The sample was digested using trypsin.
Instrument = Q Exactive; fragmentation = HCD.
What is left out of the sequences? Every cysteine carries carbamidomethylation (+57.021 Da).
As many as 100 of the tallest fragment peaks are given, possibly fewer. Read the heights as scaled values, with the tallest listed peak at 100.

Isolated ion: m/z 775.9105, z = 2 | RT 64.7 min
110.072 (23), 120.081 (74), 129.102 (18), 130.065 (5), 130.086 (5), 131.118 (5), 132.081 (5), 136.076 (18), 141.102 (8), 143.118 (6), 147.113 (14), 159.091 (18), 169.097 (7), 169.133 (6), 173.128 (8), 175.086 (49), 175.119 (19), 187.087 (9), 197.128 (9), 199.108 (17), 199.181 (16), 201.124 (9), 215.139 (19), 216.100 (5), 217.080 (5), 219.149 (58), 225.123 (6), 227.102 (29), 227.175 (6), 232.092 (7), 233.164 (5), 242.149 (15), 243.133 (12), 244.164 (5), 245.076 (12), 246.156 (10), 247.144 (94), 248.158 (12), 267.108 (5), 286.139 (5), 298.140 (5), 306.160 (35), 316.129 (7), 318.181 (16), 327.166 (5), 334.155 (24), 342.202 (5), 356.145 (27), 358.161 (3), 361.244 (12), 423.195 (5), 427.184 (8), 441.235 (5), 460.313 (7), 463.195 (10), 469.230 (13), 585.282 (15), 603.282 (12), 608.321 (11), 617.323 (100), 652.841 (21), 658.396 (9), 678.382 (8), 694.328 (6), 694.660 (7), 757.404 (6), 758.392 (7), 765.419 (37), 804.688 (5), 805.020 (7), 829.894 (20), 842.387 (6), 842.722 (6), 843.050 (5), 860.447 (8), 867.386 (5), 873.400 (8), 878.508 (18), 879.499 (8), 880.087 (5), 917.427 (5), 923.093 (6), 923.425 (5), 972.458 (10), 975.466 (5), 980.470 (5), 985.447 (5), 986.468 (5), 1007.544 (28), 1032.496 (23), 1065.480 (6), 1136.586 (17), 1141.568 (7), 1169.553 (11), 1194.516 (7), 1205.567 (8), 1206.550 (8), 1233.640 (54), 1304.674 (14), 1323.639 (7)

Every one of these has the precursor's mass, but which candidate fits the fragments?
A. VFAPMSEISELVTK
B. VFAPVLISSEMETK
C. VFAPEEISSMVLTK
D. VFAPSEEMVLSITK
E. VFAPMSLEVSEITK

Option: C; peptide: VFAPEEISSMVLTK.

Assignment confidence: 0.99
Marked peaks:
* 120.081 = immonium F
* 129.102 = y1-H2O
* 130.086 = y1-NH3
* 141.102 = internal-AP-CO
* 147.113 = y1
* 169.097 = internal-AP
* 173.128 = internal-IS-CO
* 197.128 = internal-LT-H2O
* 199.108 = internal-PE-CO
* 201.124 = internal-IS
* 215.139 = internal-LT
* 219.149 = a2
* 225.123 = internal-EI-H2O
* 227.102 = internal-PE
* 243.133 = internal-EI
* 247.144 = b2
* 248.158 = y2
* 298.140 = internal-APE
* 318.181 = b3
* 356.145 = internal-PEE
* 361.244 = y3
* 427.184 = internal-APEE
* 460.313 = y4
* 469.230 = internal-PEEI
* 608.321 = y11-H2O²⁺
* 617.323 = y11²⁺
* 652.841 = y12²⁺
* 678.382 = y6
* 765.419 = y7
* 878.508 = y8
* 1007.544 = y9
* 1136.586 = y10
* 1233.640 = y11
* 1304.674 = y12